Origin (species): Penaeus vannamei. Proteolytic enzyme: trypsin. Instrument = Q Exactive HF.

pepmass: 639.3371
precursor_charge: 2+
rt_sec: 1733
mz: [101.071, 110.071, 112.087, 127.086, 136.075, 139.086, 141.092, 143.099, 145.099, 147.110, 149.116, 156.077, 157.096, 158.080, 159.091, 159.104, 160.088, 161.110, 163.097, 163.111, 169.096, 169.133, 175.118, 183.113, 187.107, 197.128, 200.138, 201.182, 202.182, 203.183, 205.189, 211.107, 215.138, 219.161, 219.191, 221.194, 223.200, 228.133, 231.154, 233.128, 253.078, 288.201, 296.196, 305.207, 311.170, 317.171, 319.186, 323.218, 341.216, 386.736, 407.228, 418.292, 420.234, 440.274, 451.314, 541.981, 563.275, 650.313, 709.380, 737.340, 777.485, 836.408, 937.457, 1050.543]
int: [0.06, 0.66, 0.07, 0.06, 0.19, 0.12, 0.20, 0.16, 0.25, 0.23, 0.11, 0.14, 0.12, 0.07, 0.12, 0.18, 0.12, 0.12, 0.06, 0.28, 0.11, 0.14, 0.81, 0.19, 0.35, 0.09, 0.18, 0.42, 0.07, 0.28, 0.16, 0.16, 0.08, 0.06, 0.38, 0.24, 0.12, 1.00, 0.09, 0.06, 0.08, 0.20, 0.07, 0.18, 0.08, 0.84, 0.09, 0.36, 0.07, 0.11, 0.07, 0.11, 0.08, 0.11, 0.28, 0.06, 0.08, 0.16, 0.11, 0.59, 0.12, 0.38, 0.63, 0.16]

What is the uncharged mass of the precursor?
Applying (m/z − 1.00728) × 2 yields 1276.660 Da.

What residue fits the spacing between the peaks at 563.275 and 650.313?
The gap is 87.038, which matches serine (S), residue mass 87.032.

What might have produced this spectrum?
{"LNITVSSSATER": "confident"}

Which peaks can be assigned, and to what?
b2 (228.133) | y1 (175.118) | y9 (937.457) | y7 (737.340) | y8 (836.408) | a2 (200.138) | y10 (1050.543) | b2-NH3 (211.107) | y6 (650.313) | y5 (563.275) | imm R-NH3 (112.087) | b3 (341.216)

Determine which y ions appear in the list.
y1, y5, y6, y7, y8, y9 and y10.

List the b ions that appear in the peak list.
b2 and b3.